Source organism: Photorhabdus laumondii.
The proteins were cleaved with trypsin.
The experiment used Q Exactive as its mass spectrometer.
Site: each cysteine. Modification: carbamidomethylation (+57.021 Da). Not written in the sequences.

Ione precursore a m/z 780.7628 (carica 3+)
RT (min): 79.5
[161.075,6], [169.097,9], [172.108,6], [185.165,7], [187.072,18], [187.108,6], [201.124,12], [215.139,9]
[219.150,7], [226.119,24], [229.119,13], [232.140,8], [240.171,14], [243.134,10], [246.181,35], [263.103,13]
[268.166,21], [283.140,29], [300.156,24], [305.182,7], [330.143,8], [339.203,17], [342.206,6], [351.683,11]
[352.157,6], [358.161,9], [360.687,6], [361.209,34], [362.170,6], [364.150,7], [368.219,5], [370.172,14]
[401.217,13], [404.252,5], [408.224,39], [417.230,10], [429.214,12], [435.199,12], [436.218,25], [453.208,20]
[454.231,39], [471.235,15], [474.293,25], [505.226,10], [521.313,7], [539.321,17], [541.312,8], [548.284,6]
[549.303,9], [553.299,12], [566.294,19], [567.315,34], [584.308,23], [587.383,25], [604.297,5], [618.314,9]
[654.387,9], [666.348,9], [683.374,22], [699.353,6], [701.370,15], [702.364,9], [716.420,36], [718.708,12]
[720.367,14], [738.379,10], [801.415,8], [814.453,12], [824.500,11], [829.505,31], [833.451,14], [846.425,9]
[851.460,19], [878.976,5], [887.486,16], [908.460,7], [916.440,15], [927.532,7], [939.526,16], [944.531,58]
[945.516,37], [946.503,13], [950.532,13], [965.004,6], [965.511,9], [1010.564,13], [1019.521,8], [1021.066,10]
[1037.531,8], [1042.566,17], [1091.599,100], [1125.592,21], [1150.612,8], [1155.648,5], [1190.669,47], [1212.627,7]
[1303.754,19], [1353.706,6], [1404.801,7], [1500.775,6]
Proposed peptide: ADLPGIPANSTLVFDIELLDVK (almost certain, 99%)
Elemental formula: C107H174N24O34 | Calculated mass: 2339.2624 Da | Backbone bonds with an ion: 15 of 21 | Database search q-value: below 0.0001 | Source protein: Peptidyl-prolyl cis-trans isomerase (fkpA, A0A6L9JSC1) | Organism: Photorhabdus laumondii | Order not shown by the fragments: A1-D2, P4-G5, P7-S10, V21-K22
Peak assignments: 169.097 internal PA | 187.072 b2 | 201.124 internal DL-CO | 215.139 internal TL | 229.119 internal DL | 243.134 internal IE | 246.181 y2 | 263.103 internal FD | 268.166 internal LPG | 283.140 internal PAN | 300.156 b3 | 339.203 internal GIPA | 342.206 internal LLD | 358.161 internal DIE | 361.209 y3 | 362.170 internal VFD | 370.172 internal PANS | 436.218 b5-H2O | 454.231 b5 | 474.293 y4 | 505.226 internal FDIE | 539.321 a6 | 549.303 b6-H2O | 567.315 b6 | 584.308 internal PANSTL | 587.383 y5 | 716.420 y6 | 829.505 y7 | 878.976 y16-NH3^2 | 887.486 y16^2 | 944.531 y8 | 1019.521 b11-H2O | 1021.066 y19^2 | 1037.531 b11 | 1091.599 y9 | 1150.612 b12 | 1190.669 y10 | 1303.754 y11 | 1404.801 y12